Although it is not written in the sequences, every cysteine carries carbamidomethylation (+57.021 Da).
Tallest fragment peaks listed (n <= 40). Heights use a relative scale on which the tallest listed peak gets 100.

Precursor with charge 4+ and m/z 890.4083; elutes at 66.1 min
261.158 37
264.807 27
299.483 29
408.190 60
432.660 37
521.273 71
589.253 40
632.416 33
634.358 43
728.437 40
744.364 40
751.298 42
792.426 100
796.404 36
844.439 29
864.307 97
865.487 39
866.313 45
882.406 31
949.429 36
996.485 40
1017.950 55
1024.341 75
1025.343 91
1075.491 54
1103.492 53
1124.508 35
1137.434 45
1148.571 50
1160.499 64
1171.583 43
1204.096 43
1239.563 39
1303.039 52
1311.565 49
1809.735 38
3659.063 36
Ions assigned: 261.16 is y2 | 408.19 is y3 | 521.27 is y4 | 634.36 is y5 | 792.43 is y7 | 996.49 is y9 | 589.25 is b5 | 864.31 is b7 | 432.66 is b7^2+ | 1024.34 is b8 | 1137.43 is b9 | 1025.34 is b8 iso1
Best candidate: RESESCDCLQGFQIVHSLGGGTGSGM(+15.99)GTLLM(+15.99)NK
Certainty: 0.90
Elemental formula: C144H236N44O53S4
Mass error: +0.9 ppm
Share of listed intensity explained: 42%
Bond coverage: 10 of 32
Species: Mus musculus
Neutral mass: 3557.604 Da

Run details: Derived from Mus musculus. The study checks by N-glycoproteomics whether knocking out Fut8, the enzyme that adds core fucose, removes core fucosylation from mouse platelet proteins. Platelet lysates from healthy wild-type mice (n = 3) and Fut8 knockout mice (n = 3) were compared. Sample details: material: platelet lysate; extract: HILIC glycopeptide enrichment of tryptic peptides. Protein digestion was performed with trypsin. Acquired on Orbitrap Exploris 480 with HCD.